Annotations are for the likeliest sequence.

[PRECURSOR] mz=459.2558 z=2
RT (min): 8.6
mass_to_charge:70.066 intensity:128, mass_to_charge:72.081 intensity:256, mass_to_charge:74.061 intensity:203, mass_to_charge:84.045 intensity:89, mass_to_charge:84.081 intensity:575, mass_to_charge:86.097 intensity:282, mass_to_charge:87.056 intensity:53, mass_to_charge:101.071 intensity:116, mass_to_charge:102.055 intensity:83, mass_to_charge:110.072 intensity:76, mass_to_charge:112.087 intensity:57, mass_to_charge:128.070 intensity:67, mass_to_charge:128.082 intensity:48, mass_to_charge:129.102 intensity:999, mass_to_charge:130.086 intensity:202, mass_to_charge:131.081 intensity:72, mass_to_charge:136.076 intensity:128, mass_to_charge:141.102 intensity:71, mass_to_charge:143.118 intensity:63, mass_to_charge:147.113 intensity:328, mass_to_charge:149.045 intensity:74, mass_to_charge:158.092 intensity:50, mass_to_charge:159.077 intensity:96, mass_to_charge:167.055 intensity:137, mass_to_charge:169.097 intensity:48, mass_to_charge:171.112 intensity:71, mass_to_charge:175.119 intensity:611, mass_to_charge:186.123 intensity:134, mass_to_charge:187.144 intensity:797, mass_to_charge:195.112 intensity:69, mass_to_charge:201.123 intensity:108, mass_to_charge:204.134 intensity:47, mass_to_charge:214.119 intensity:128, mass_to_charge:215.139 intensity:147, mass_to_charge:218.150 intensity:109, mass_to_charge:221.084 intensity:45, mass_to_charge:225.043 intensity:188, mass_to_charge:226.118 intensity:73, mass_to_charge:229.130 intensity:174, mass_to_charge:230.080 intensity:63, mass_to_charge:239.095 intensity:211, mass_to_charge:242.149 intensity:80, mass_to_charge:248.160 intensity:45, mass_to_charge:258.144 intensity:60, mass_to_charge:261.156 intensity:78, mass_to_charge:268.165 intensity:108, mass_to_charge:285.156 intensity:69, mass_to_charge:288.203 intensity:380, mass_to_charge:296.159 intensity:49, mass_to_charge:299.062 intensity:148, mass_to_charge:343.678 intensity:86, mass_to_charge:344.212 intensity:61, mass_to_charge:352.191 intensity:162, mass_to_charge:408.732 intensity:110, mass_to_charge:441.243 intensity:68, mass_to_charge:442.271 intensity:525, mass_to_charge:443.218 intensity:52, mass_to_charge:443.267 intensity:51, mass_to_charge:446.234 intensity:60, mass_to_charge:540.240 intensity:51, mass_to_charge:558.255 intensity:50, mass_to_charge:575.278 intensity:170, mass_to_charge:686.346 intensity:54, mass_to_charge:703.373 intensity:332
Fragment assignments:
  147.113 y1 +K
  261.156 y2 +N
  446.234 y4 +NA
  575.278 y5 +E
  703.373 y6 +K
  352.191 y6^2
  408.732 y7^2 +L
  215.139 b2 +TL
  129.102 y1-H2O
  130.086 y1-NH3
  558.255 y5-NH3
  686.346 y6-NH3
  343.678 y6-NH3^2
  74.061 a1
  187.144 a2
  84.045 imm. E-H2O
  84.081 imm. K-NH3
  86.097 imm. L/I
  87.056 imm. N
  102.055 imm. E
Putative peptide: TLKENANK (secure)
Error: -0.8 ppm
Backbone bonds with an ion: 6 of 7
Protein match: S-methyl-5'-thioadenosine phosphorylase (MTAP, Q13126)
Protein positions: 239-246
Precursor neutral mass: 916.497 Da
Residues whose order the peaks leave open: N5-A6

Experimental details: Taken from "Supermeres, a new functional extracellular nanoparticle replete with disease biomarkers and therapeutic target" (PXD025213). Sample organism: Homo sapiens. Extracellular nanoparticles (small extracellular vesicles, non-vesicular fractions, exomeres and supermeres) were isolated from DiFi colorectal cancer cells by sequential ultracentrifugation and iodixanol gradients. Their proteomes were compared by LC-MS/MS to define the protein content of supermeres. Ultracentrifugation and iodixanol gradient isolation, RIPA lysis, SDS-PAGE gel run-in, in-gel trypsin digestion, C18 nanoLC 180 min gradient, Q Exactive Plus data-dependent MS/MS. Digestion of the proteins employed trypsin. Fragmentation was carried out by HCD, with Q Exactive Plus as the instrument.